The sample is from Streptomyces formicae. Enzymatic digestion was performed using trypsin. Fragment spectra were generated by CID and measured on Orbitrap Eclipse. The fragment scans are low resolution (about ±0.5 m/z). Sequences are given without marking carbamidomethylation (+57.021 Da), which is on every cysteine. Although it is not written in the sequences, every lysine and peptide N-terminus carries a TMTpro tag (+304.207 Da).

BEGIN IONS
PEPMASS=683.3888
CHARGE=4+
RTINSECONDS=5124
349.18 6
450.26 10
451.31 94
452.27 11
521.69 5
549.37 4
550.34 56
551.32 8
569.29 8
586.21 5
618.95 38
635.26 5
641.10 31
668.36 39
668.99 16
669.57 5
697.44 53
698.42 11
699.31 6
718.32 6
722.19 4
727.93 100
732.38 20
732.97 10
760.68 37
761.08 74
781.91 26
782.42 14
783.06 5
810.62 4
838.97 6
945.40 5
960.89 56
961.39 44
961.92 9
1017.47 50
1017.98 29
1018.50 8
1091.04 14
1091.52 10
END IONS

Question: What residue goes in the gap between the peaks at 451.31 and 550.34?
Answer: With a residue mass of 99.07, valine (V) matches the gap of 99.03.

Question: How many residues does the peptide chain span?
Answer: Its length is 18 residues.

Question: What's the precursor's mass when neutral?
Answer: 2729.526 Da. Working: subtract the proton mass 1.00728 from the m/z, then multiply by 4.

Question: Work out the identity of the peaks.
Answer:
451.31 y1 +K
550.34 y2 +V
697.44 y3 +F
349.18 y3²⁺
810.62 y4 +I
569.29 b7²⁺
618.95 b8²⁺ +V
668.36 b9²⁺ +V
732.38 b10²⁺ +Q
781.91 b11²⁺ +V
838.97 b12²⁺ +N
960.89 b14²⁺ +DE
1017.47 b15²⁺ +I
1091.04 b16²⁺ +F
452.27 y1 13C
551.32 y2 13C

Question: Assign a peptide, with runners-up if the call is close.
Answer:
- HVEIPEQVVQVNDEIFVK, probability 0.99

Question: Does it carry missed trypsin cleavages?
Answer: Zero.

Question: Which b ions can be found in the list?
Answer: b7, b8, b9, b10, b11, b12, b14, b15 and b16.

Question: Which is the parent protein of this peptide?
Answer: Small ribosomal subunit protein bS1 (KY5_1952c, A0A291Q595), residues 333 to 350; number of other genes with the same peptide: 1.